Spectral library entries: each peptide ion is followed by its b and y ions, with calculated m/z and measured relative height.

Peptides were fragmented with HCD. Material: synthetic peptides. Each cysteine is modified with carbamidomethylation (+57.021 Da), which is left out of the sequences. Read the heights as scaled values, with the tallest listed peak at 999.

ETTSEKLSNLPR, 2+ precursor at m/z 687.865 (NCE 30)
* 175.119 -> 180 (y1)
* 231.098 -> 120 (b2)
* 272.172 -> 410 (y2)
* 332.145 -> 60 (b3)
* 385.256 -> 120 (y3)
* 414.259 -> 110 (y7^2)
* 419.177 -> 50 (b4)
* 478.780 -> 90 (y8^2)
* 499.299 -> 140 (y4)
* 522.296 -> 280 (y9^2)
* 548.220 -> 50 (b5)
* 572.820 -> 599 (y10^2)
* 586.331 -> 789 (y5)
* 623.344 -> 460 (y11^2)
* 676.315 -> 40 (b6)
* 699.415 -> 999 (y6)
* 789.399 -> 140 (b7)
* 827.510 -> 609 (y7)
* 956.552 -> 270 (y8)
* 990.474 -> 40 (b9)
* 1043.584 -> 330 (y9)
* 1103.558 -> 40 (b10)
* 1144.632 -> 250 (y10)

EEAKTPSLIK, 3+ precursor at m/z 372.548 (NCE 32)
* 147.113 -> 999 (y1)
* 187.144 -> 30 (y3^2)
* 259.092 -> 30 (b2)
* 260.197 -> 719 (y2)
* 279.186 -> 260 (y5^2)
* 373.281 -> 280 (y3)
* 393.758 -> 30 (y7^2)
* 429.276 -> 30 (y8^2)
* 460.313 -> 549 (y4)
* 557.366 -> 450 (y5)
* 559.272 -> 20 (b5)
* 658.413 -> 180 (y6)

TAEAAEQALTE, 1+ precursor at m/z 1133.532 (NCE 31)
* 173.092 -> 330 (b2)
* 249.108 -> 200 (y2)
* 302.135 -> 549 (b3)
* 373.172 -> 679 (b4)
* 444.209 -> 629 (b5)
* 561.288 -> 110 (y5)
* 573.251 -> 579 (b6)
* 701.310 -> 490 (b7)
* 772.347 -> 999 (b8)
* 885.431 -> 190 (b9)

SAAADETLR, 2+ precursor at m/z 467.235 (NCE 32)
* 159.076 -> 679 (b2)
* 175.119 -> 120 (y1)
* 230.114 -> 270 (b3)
* 288.203 -> 30 (y2)
* 301.151 -> 20 (b4)
* 389.251 -> 140 (y3)
* 518.293 -> 340 (y4)
* 633.320 -> 649 (y5)
* 704.357 -> 749 (y6)
* 775.394 -> 999 (y7)
* 846.432 -> 30 (y8)

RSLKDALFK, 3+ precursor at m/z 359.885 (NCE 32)
* 147.113 -> 629 (y1)
* 244.140 -> 719 (b2)
* 294.181 -> 999 (y2)
* 300.677 -> 400 (b5^2)
* 336.195 -> 270 (b6^2)
* 357.224 -> 799 (b3)
* 407.265 -> 230 (y3)
* 478.302 -> 240 (y4)
* 485.319 -> 330 (b4)
* 593.329 -> 430 (y5)
* 600.346 -> 460 (b5)
* 671.383 -> 210 (b6)
* 721.424 -> 50 (y6)
* 784.468 -> 80 (b7)

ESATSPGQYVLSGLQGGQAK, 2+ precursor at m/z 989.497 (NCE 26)
* 147.113 -> 30 (y1)
* 217.082 -> 30 (b2)
* 218.150 -> 60 (y2)
* 288.119 -> 50 (b3)
* 346.208 -> 20 (y3)
* 389.167 -> 50 (b4)
* 403.230 -> 40 (y4)
* 460.251 -> 190 (y5)
* 476.199 -> 80 (b5)
* 588.310 -> 140 (y6)
* 630.273 -> 10 (b7)
* 674.865 -> 10 (y13^2)
* 701.394 -> 50 (y7)
* 751.902 -> 999 (y15^2)
* 758.416 -> 250 (y8)
* 795.418 -> 260 (y16^2)
* 845.448 -> 460 (y9)
* 845.942 -> 40 (y17^2)
* 881.460 -> 30 (y18^2)
* 921.395 -> 50 (b9)
* 958.532 -> 500 (y10)
* 1020.463 -> 50 (b10)
* 1057.600 -> 300 (y11)
* 1133.547 -> 30 (b11)
* 1220.663 -> 330 (y12)
* 1348.722 -> 40 (y13)
* 1405.743 -> 90 (y14)
* 1502.796 -> 649 (y15)
* 1589.828 -> 100 (y16)
* 1690.876 -> 10 (y17)

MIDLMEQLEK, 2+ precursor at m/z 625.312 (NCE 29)
* 147.113 -> 120 (y1)
* 245.132 -> 220 (b2)
* 360.159 -> 310 (b3)
* 389.239 -> 80 (y3)
* 473.243 -> 30 (b4)
* 517.298 -> 80 (y4)
* 646.341 -> 200 (y5)
* 777.381 -> 340 (y6)
* 890.465 -> 200 (y7)
* 1005.492 -> 999 (y8)
* 1118.576 -> 130 (y9)

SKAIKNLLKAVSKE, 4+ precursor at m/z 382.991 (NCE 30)
* 148.060 -> 300 (y1)
* 216.134 -> 999 (b2)
* 231.632 -> 30 (y4^2)
* 264.679 -> 20 (b5^2)
* 267.150 -> 20 (y5^2)
* 276.155 -> 240 (y2)
* 287.171 -> 300 (b3)
* 321.700 -> 60 (b6^2)
* 331.198 -> 170 (y6^2)
* 356.569 -> 50 (b10^3)
* 363.187 -> 789 (y3)
* 377.236 -> 20 (y10^3)
* 378.242 -> 80 (b7^2)
* 387.740 -> 150 (y7^2)
* 400.255 -> 210 (b4)
* 414.931 -> 60 (y11^3)
* 434.784 -> 20 (b8^2)
* 438.610 -> 290 (y12^3)
* 444.282 -> 120 (y8^2)
* 461.301 -> 20 (b13^3)
* 462.256 -> 330 (y4)
* 481.308 -> 80 (y13^3)
* 498.832 -> 40 (b9^2)
* 501.303 -> 210 (y9^2)
* 528.350 -> 70 (b5)
* 533.293 -> 490 (y5)
* 565.351 -> 270 (y10^2)
* 583.885 -> 30 (b11^2)
* 621.893 -> 40 (y11^2)
* 642.393 -> 40 (b6)
* 657.411 -> 20 (y12^2)
* 661.388 -> 260 (y6)
* 755.477 -> 80 (b7)
* 774.472 -> 110 (y7)
* 868.561 -> 50 (b8)
* 887.556 -> 20 (y8)
* 1001.599 -> 20 (y9)

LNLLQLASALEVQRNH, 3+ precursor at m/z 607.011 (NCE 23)
* 156.077 -> 20 (y1)
* 228.134 -> 619 (b2)
* 341.218 -> 370 (b3)
* 454.302 -> 100 (b4)
* 483.759 -> 20 (y8^2)
* 527.275 -> 80 (y9^2)
* 554.279 -> 20 (y4)
* 562.794 -> 230 (y10^2)
* 582.361 -> 40 (b5)
* 619.336 -> 360 (y11^2)
* 653.348 -> 20 (y5)
* 683.365 -> 999 (y12^2)
* 695.445 -> 20 (b6)
* 739.907 -> 879 (y13^2)
* 782.390 -> 20 (y6)
* 796.449 -> 869 (y14^2)
* 853.471 -> 270 (y15^2)
* 895.474 -> 10 (y7)